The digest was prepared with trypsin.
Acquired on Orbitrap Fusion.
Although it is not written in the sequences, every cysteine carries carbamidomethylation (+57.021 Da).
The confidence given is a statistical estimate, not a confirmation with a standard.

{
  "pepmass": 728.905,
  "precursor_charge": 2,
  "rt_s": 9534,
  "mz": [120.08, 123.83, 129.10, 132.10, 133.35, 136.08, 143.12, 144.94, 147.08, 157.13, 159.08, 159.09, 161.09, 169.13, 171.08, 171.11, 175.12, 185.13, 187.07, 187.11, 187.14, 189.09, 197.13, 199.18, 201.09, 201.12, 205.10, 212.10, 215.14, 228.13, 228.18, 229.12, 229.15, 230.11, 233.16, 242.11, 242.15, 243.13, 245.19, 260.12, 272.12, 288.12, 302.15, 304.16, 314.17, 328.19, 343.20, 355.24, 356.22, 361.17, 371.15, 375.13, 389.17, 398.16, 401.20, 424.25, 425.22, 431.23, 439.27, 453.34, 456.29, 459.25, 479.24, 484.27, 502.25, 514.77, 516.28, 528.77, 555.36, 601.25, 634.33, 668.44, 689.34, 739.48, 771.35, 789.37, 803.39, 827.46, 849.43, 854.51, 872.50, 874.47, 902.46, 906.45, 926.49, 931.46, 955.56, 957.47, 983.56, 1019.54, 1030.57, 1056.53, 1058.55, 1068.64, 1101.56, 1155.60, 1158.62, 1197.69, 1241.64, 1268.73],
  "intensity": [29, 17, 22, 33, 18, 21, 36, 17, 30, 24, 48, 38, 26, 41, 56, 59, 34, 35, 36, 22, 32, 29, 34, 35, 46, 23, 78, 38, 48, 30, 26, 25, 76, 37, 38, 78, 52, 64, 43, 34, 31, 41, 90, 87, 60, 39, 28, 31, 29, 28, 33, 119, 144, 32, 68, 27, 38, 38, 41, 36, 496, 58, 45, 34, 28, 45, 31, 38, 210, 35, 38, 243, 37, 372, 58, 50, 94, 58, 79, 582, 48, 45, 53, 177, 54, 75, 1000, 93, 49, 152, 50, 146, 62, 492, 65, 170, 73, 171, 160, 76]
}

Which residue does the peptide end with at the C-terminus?
Arginine (R).

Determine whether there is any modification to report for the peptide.
Nope.

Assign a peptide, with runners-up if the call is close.
TSAELTDALVPALR - very high, 99%

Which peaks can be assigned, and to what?
y9 955.56
y8 854.51
y4 456.29
y10 1068.64
y7 739.48
y6 668.44
y5 555.36
y11 1197.69
b4 389.17
b3-18 242.11
y12 1268.73
int. SAEL 401.20
int. EL 243.13
int. AEL 314.17
b8-18 771.35
b2-18 171.08
b9 902.46
b8 789.37
int. SA 159.08
int. LT 215.14
int. AE 201.09
int. VP-28 169.13
y4-17 439.27
int. SAE 288.12
int. DA 187.07
int. AL 185.13
b3 260.12
y1 175.12
int. VP 197.13
b4-18 371.15
int. LT-28 187.14
b2 189.09
b5 502.25
a4 361.17
a2 161.09
int. AL-28 157.13

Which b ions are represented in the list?
b2, b3, b4, b5, b8 and b9.

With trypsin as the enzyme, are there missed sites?
No missed sites.

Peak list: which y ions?
y1, y4, y5, y6, y7, y8, y9, y10, y11 and y12.

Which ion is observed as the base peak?
m/z 955.56 corresponds to y9, i.e. the last 9 residues (TDALVPALR), charge 1+.